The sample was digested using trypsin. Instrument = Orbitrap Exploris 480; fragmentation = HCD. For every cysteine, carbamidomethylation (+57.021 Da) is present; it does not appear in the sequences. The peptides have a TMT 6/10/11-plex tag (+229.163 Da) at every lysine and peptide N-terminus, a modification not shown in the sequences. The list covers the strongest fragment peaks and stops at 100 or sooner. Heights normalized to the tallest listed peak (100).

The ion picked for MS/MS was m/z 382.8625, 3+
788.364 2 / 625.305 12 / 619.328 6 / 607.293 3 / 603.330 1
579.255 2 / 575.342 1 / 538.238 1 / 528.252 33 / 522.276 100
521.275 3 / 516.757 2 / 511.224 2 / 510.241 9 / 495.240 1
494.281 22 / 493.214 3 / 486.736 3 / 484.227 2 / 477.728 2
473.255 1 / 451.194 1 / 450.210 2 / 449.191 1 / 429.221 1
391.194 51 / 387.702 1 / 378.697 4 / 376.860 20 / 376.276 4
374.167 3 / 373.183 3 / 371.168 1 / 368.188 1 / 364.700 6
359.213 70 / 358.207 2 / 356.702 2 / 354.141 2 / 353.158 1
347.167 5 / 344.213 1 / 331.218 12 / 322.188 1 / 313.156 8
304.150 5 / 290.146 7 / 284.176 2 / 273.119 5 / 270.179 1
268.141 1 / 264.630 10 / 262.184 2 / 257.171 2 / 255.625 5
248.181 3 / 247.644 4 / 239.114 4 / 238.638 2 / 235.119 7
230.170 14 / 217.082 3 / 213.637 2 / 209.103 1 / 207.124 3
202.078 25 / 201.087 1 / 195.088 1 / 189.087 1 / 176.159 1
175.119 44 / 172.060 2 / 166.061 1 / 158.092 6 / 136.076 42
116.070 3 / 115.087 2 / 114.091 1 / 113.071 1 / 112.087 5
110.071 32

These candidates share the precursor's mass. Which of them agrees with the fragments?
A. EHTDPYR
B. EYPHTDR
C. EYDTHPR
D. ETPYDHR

B, i.e. EYPHTDR. The counts of b and y ions that match are 4 for A, 14 for B, 7 for C and 4 for D.

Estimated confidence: confident
Marked peaks: 522.276 = b2 | 359.213 = b1 | 391.194 = y3 | 175.119 = y1 | 136.076 = imm Y | 528.252 = y4 | 110.071 = imm H | 494.281 = a2 | 376.860 = precursor-H2O+++ | 230.170 = whole tag | 625.305 = y5 | 331.218 = a1 | 264.630 = y4++ | 510.241 = y4-H2O | 313.156 = y5++ | 290.146 = y2 | 235.119 = int. PH | 619.328 = b3 | 158.092 = y1-NH3 | 273.119 = y2-NH3 | 255.625 = y4-H2O++ | 304.150 = y5-H2O++ | 112.087 = imm R-NH3 | 239.114 = int. HT | 378.697 = b4++ | 607.293 = y5-H2O | 486.736 = b6++ | 217.082 = int. TD | 373.183 = y3-H2O | 374.167 = y3-NH3 | 207.124 = int. PH-CO | 511.224 = y4-NH3 | 788.364 = y6 | 354.141 = int. HTD | 477.728 = b6-H2O++ | 189.087 = int. TD-CO | 429.221 = b5++ | 451.194 = int. PHTD